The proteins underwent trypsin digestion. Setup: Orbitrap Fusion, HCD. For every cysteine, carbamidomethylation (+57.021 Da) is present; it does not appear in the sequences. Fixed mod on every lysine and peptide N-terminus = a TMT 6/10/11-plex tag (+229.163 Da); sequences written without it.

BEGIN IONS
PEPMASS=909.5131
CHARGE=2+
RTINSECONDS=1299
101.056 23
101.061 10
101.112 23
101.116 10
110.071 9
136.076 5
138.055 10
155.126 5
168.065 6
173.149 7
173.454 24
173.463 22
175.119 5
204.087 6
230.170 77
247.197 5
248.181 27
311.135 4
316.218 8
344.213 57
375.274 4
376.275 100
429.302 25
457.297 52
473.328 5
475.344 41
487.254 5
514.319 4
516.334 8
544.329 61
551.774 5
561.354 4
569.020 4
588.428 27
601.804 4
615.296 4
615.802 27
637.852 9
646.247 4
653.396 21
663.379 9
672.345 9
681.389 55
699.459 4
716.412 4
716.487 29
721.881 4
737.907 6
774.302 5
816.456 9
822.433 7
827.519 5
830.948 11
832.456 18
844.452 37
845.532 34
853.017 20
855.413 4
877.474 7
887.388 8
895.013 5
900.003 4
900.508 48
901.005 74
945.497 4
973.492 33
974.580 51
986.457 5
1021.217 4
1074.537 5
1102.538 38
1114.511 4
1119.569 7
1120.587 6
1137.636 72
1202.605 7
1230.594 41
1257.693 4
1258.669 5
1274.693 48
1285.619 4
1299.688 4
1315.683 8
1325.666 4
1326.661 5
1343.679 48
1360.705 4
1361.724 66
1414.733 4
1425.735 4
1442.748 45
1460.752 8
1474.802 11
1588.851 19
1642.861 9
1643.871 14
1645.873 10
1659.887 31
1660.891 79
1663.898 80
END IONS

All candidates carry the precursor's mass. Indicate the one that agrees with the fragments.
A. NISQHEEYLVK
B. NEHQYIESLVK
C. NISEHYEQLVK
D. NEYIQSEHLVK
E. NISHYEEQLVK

Final answer: E, NISHYEEQLVK.

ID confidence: confident, 99%
Assignments: 376.275 = y1, 230.170 = tag ion, 901.005 = parent-NH3++, 1137.636 = y7, 1361.724 = y9, 544.329 = b3, 344.213 = b1, 681.389 = b4, 457.297 = b2, 974.580 = y6, 1274.693 = y8, 900.508 = parent-H2O++, 1343.679 = b9, 1442.748 = b10, 1230.594 = b8, 475.344 = y2, 1102.538 = b7, 844.452 = b5, 845.532 = y5, 973.492 = b6, 716.487 = y4, 615.802 = b8++, 588.428 = y3, 429.302 = a2, 653.396 = a4, 1474.802 = y10, 672.345 = b9++, 663.379 = b4-H2O, 637.852 = y8++, 816.456 = a5, 110.071 = immonium H, 516.334 = a3, 1315.683 = a9, 316.218 = a1, 1202.605 = a8, 737.907 = y10++, 827.519 = y5-H2O, 1074.537 = a7, 136.076 = immonium Y, 487.254 = b6++, 551.774 = b7++, 1326.661 = b9-NH3, 699.459 = y4-NH3, 1325.666 = b9-H2O, 945.497 = a6, 721.881 = b10++